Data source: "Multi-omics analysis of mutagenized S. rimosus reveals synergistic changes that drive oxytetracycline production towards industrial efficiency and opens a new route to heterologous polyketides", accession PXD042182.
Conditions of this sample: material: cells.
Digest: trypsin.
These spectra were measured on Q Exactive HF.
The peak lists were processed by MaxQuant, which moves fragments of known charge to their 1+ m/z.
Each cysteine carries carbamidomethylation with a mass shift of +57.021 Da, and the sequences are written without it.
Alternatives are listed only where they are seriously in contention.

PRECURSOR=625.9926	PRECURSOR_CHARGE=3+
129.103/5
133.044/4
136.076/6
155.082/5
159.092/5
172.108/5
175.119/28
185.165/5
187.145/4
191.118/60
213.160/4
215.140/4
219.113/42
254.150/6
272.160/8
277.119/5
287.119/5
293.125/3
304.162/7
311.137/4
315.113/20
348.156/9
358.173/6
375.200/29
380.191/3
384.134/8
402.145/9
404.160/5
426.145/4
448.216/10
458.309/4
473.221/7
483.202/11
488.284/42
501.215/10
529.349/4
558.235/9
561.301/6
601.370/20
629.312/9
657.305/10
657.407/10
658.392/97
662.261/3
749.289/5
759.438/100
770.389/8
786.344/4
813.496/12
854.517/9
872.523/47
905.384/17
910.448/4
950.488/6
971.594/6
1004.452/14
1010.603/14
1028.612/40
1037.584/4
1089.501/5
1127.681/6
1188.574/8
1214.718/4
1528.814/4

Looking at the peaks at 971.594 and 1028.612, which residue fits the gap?
Here the gap is 57.018, a match for glycine (G) with its residue mass of 57.021.

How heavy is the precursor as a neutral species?
Neutral mass: 1874.956 Da; formula: (m/z − 1.00728) × 3.

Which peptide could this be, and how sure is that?
1) AFEPGCSVGVLTGLLAER, very high, 99%

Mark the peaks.
133.044 → Imm-C(cam)
155.082 → int(PG)
175.119 → y1+
185.165 → int(VL-CO)
187.145 → int(LT-CO)
191.118 → a2+
213.160 → int(VL)
215.140 → int(LT)
219.113 → b2+
254.150 → int(LTG-H2O)
272.160 → int(LTG)
277.119 → int(FE)
304.162 → y2+
315.113 → int(PGC)
348.156 → b3+
358.173 → y3-NH3+
375.200 → y3+
402.145 → int(PGCS)
404.160 → int(GCSV)
488.284 → y4+
501.215 → int(PGCSV)
558.235 → int(PGCSVG)
601.370 → y5+
658.392 → y6+
662.261 → b6+
749.289 → b7+
759.438 → y7+
854.517 → y8-H2O+
872.523 → y8+
905.384 → b9+
971.594 → y9+
1004.452 → b10+
1010.603 → y10-H2O+
1028.612 → y10+
1127.681 → y11+
1214.718 → y12+
1528.814 → y15+

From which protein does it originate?
Trans-aconitate 2-methyltransferase (tam1, A0ABY3YT96), residues 59 to 76.

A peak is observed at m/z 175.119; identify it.
The signal at m/z 175.119 is annotated y1+: the last residue (R), charge 1+.

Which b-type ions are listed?
b2, b3, b6, b7, b9 and b10.

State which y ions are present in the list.
y1, y2, y3, y4, y5, y6, y7, y8, y9, y10, y11, y12 and y15.